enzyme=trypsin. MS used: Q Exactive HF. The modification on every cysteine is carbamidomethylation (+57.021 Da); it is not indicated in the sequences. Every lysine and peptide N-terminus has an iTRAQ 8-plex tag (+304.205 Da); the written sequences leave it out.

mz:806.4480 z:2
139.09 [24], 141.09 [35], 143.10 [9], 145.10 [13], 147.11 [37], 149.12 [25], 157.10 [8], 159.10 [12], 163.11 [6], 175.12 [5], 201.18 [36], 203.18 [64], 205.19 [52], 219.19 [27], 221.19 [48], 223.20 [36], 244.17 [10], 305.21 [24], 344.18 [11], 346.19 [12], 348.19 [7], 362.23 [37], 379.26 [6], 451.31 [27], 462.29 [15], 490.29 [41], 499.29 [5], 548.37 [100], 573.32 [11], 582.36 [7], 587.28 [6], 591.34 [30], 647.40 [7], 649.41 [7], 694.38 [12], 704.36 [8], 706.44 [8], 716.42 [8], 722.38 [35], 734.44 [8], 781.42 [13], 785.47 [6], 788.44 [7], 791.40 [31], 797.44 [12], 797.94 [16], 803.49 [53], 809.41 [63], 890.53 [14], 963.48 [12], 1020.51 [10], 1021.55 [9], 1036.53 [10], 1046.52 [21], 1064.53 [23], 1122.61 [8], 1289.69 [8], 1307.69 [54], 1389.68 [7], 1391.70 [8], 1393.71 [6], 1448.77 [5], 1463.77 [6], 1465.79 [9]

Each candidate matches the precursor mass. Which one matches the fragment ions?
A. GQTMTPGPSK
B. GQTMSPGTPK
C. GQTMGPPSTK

The answer is B. Count of matched b and y ions: 8 for A, 15 for B and 8 for C.

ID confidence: firm, 99%
Peak labels: 362.23 -> b1, 451.31 -> y1, 462.29 -> a2, 490.29 -> b2, 548.37 -> y2, 573.32 -> b3-H2O, 591.34 -> b3, 649.41 -> y3, 694.38 -> a4, 704.36 -> b4-H2O, 706.44 -> y4, 722.38 -> b4, 781.42 -> a5, 785.47 -> y5-H2O, 791.40 -> b5-H2O, 797.44 -> precursor-H2O(2+), 797.94 -> precursor-NH3(2+), 803.49 -> y5, 809.41 -> b5, 890.53 -> y6, 963.48 -> b7, 1021.55 -> y7, 1036.53 -> a8, 1046.52 -> b8-H2O, 1064.53 -> b8, 1122.61 -> y8